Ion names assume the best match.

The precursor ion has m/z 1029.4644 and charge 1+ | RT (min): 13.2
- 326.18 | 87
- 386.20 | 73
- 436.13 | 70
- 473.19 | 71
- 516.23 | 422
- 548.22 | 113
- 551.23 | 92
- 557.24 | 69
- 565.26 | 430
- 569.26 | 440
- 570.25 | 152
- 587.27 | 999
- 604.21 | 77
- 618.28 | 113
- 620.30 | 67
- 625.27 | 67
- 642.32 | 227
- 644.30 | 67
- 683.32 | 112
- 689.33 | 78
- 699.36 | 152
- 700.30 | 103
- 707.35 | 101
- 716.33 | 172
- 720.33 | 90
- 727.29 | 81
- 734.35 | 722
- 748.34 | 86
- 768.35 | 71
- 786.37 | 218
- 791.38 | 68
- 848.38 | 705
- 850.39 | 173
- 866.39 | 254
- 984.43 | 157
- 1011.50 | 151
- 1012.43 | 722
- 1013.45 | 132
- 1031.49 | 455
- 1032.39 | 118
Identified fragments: 642.32 -> y5; 699.36 -> y6 +G; 786.37 -> y7 +S; 516.23 -> b5; 587.27 -> b6 +A; 734.35 -> b7 +F; 848.38 -> b8 +N; 768.35 -> y7-H2O; 569.26 -> b6-H2O; 570.25 -> b6-NH3; 716.33 -> b7-H2O; 1012.43 -> precursor-NH3; 1013.45 -> precursor-NH3 isotope
Possible identities:
#1 NESGKAFNY - 99%
PTMs: none
Formula: C45H64N12O16
Monoisotopic mass: 1028.4563 Da
Precursor mass error: +0.8 ppm
Matched intensity: 60%
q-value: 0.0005

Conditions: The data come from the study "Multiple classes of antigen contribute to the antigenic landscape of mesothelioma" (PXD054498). Material from Homo sapiens was analysed. Recorded for this sample: material: pleural effusion cells; clinical group: epithelioid malignant pleural mesothelioma; extract: HLA class I peptides (W6/32 immunoprecipitation). No enzymatic digestion preceded the measurement of these peptides. Spectra were acquired on Bruker Daltonics timsTOF series.